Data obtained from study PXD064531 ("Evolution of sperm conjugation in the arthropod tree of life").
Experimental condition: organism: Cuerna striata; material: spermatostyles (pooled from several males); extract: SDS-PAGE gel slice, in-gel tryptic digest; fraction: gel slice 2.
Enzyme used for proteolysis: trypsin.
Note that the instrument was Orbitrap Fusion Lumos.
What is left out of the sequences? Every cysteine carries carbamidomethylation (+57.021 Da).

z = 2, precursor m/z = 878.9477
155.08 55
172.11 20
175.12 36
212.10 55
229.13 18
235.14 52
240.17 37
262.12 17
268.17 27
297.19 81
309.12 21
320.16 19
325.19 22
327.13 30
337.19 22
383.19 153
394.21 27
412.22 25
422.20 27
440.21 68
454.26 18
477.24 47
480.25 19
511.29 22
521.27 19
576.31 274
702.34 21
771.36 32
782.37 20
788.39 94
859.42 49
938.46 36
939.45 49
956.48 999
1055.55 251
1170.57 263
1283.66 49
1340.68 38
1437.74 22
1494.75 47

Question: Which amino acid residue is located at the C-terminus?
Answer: Arginine (R)

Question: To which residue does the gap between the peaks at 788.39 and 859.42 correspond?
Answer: The observed gap, 71.03, agrees with the residue mass of alanine (A), 71.04.

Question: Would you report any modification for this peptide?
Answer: Negative.

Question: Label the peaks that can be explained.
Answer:
y1 +R: 175.12
y5: 477.24
y6 +V: 576.31
y8 +PD: 788.39
y9 +A: 859.42
y10 +P: 956.48
y11 +V: 1055.55
y12 +D: 1170.57
y13 +I: 1283.66
y14 +G: 1340.68
y15 +P: 1437.74
y16 +G: 1494.75
b3 +YVG: 320.16
b7: 702.34
y8-NH3: 771.36
y10-NH3: 939.45
a2: 235.14
int GP: 155.08
int GPG: 212.10
int PGI: 268.17
int GPGI: 325.19
int PGID: 383.19
int PAPDV: 480.25

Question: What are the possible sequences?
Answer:
1. YVGPGIDVPAPDVGTSGR, confident, 99%

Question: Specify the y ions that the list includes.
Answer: y1, y5, y6, y8, y9, y10, y11, y12, y13, y14, y15 and y16.

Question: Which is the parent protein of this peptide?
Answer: Glutamate dehydrogenase (g.30546, A0A1B6F7Z4, Cuerna arida), residues 199 to 216.

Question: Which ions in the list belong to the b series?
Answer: b3 and b7.